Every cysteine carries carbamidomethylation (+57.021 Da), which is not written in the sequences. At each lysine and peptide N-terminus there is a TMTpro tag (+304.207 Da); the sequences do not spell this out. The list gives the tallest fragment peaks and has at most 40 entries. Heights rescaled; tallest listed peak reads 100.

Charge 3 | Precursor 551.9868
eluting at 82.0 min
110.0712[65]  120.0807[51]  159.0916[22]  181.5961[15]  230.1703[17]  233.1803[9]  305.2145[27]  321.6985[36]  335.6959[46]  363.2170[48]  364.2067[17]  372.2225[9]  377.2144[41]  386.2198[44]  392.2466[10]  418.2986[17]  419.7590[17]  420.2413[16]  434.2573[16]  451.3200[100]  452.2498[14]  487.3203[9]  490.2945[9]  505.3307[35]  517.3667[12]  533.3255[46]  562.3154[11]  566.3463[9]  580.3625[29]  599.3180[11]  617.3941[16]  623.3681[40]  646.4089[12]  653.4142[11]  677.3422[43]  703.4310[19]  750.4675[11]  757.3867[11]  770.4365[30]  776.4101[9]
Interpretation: SLHT[+27.9949]LFGDK (confidence 0.50); alternatively S[+27.9949]LHTLFGDK (confidence 0.35); alternatively anything else (confidence 0.15)
Matched peaks for the first candidate:
y1 451.3200
y2 566.3463
y3 623.3681
y4 770.4365
b1 392.2466
b2 505.3307
b3^2 321.6985
b4^2 386.2198
b2-18 487.3203
b4-18^2 377.2144
imm. H 110.0712
imm. F 120.0807
intact tag 305.2145

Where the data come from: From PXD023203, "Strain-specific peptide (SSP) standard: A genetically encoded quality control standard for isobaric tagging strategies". The material is from Mus musculus. Recorded for this sample: material: liver; mixed channels: liver from 8 mouse strains (129S1/SvImJ, A/J, C57BL/6J, CAST/EiJ, NOD/ShiLtJ, NZO/HlLtJ, PWK/PhJ, WSB/EiJ). Proteins were cut into peptides with trypsin. Tandem mass spectra were obtained on Orbitrap Eclipse by means of HCD fragmentation.